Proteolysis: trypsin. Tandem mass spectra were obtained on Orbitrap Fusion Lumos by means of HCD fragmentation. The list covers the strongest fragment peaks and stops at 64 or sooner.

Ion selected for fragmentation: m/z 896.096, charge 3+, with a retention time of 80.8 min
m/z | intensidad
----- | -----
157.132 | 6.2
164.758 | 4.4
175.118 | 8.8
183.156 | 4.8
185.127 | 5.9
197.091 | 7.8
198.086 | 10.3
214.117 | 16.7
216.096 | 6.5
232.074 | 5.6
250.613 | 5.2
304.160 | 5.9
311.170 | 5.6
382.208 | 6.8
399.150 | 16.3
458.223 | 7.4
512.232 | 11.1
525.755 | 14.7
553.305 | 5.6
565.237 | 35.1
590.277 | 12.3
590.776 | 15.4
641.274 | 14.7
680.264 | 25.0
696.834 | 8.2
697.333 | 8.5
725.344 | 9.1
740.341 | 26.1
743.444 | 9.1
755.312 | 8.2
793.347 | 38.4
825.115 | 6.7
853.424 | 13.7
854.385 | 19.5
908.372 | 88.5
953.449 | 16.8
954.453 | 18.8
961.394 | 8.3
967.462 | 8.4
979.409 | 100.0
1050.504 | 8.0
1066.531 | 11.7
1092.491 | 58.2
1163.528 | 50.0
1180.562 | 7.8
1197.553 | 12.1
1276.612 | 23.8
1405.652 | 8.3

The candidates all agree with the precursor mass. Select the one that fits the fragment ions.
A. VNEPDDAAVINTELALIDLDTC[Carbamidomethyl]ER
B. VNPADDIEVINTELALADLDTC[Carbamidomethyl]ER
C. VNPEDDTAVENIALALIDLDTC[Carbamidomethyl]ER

B. Compare the matched b and y ions: 8 for A, 18 for B and 9 for C.

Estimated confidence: 99%
Peak labels:
internal-LA-CO	157.132
y1	175.118
internal-LA	185.127
b2-NH3	197.091
internal-NT-H2O	198.086
b2	214.117
internal-NT	216.096
y2	304.160
b3	311.170
b4	382.208
internal-PADD	399.150
internal-INTE	458.223
internal-PADDI	512.232
y4	565.237
internal-PADDIE	641.274
y5	680.264
b7	725.344
y6	793.347
b8	854.385
y7	908.372
b9	953.449
b9 isotope	954.453
y8-H2O	961.394
y8	979.409
b10	1066.531
y9	1092.491
y10	1163.528
y11	1276.612
y12	1405.652